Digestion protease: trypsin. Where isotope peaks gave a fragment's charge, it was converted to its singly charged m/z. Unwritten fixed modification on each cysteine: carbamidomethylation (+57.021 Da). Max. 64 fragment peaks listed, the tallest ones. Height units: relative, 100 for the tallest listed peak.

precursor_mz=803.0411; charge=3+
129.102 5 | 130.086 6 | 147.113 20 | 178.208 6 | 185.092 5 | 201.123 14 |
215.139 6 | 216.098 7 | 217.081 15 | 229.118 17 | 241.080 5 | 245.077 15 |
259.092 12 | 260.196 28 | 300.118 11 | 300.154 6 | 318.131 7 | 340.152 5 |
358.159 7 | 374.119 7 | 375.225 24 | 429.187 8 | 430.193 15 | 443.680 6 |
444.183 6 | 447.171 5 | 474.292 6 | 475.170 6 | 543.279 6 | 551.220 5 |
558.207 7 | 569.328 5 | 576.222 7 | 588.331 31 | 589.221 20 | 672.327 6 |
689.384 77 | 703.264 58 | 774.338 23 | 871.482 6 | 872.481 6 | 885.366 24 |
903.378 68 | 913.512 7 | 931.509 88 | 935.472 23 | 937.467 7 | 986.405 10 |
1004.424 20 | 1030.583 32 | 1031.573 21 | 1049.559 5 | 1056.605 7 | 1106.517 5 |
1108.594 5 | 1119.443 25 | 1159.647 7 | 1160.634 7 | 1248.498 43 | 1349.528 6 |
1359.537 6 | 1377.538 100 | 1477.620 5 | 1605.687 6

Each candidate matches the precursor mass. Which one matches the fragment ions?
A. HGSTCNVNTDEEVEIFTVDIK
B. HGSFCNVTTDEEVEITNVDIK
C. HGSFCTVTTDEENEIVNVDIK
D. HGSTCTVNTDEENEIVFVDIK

Pick B, HGSFCNVTTDEEVEITNVDIK. The number of matched b and y ions is 4 for A, 16 for B, 7 for C and 5 for D.

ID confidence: confident, 99%
Annotated peaks:
mz,ion
129.10,y1-H2O
130.09,y1-NH3
147.11,y1
201.12,int VT
215.14,int IT
216.10,int TN
217.08,int TD
229.12,int EV
241.08,int EE-H2O
245.08,int DE
259.09,int EE
260.20,y2
300.12,int TTD-H2O
318.13,int TTD
340.15,int EEV-H2O
358.16,int EEV
374.12,int DEE
375.23,y3
429.19,b4
430.19,int TNVD
443.68,b8-NH3 2+
444.18,b8-NH3 2+ 13C
447.17,int TTDE
474.29,y4
475.17,int TDEE
551.22,b10-H2O 2+
588.33,y5
589.22,b5
689.38,y6
703.26,b6
885.37,b8-H2O
903.38,b8
913.51,y8-H2O
931.51,y8
986.41,b9-H2O
1004.42,b9
1030.58,y9
1119.44,b10
1248.50,b11
1359.54,b12-H2O
1377.54,b12